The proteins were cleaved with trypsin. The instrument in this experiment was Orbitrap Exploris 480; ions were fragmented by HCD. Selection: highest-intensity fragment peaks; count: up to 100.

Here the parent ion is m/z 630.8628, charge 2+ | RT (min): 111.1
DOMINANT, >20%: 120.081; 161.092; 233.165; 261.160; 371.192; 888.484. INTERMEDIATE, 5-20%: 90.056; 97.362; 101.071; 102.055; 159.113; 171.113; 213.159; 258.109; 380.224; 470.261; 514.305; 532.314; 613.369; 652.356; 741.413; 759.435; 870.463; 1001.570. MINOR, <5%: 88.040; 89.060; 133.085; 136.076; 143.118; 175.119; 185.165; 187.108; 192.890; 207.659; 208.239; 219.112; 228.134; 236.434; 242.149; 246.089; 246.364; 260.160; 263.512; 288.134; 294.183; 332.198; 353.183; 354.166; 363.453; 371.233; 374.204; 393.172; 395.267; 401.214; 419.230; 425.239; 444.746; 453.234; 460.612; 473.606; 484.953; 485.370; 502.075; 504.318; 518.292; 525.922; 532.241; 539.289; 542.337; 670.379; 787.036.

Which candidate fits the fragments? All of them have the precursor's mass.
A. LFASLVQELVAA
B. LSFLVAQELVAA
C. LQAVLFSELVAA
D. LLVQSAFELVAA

A

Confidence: secure, 99%
Annotated peaks:
90.056  y1
161.092  y2
260.160  y3
261.160  b2
332.198  b3
419.230  b4
532.314  b5
759.435  b7
888.484  b8
1001.570  b9
242.149  y3-H2O
401.214  b4-H2O
514.305  b5-H2O
613.369  b6-H2O
870.463  b8-H2O
233.165  a2
504.318  a5
143.118  int(VA-CO)
171.113  int(VA)
185.165  int(LV-CO)
213.159  int(LV)
219.112  int(FA)
228.134  int(VQ)
258.109  int(QE)
353.183  int(QEL-H2O)
371.192  int(QEL)
470.261  int(LVQE)
101.071  Q immonium
102.055  E immonium
120.081  F immonium